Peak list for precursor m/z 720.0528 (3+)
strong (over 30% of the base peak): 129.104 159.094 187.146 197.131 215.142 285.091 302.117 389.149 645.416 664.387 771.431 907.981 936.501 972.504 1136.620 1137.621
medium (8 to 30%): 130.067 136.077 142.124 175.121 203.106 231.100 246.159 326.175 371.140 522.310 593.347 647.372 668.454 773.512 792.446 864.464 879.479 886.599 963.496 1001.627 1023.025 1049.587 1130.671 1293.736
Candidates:
1. LTESGETFYEDIKPLIFR (99%)
Monoisotopic mass: 2157.0994 Da
Mass error: +17.2 ppm
Matched intensity: 52%
Cleavages seen: 12 of 17
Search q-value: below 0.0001
Source protein: LysR family transcriptional regulator (KII88_00455, A0AB35FX63)
Position in protein: 57-74
Organism: Leuconostoc gelidum
Observed mass: 2157.137 Da
Interpreted peaks: y5 = 645.416 | a2 = 187.146 | y15 2+ = 907.981 | b2 = 215.142 | b2-H2O = 197.131 | y16 2+ = 972.504 | y12 2+ = 771.431 | y1 = 175.121 | Y immonium = 136.077 | y6 = 773.512 | y9 = 1130.671 | y14 2+ = 864.464 | y10 = 1293.736 | y7 = 886.599 | y17 2+ = 1023.025 | b3-H2O = 326.175 | y8 = 1001.627 | y16-H2O 2+ = 963.496 | y10 2+ = 647.372 | internal-TE = 231.100 | internal-TE-CO = 203.106

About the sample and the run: Experimental condition: material: bacterial cells; medium: meat simulation medium; time: exponential growth phase. Digestion protease: trypsin. Recorded with HCD fragmentation (instrument: Q Exactive HF-X).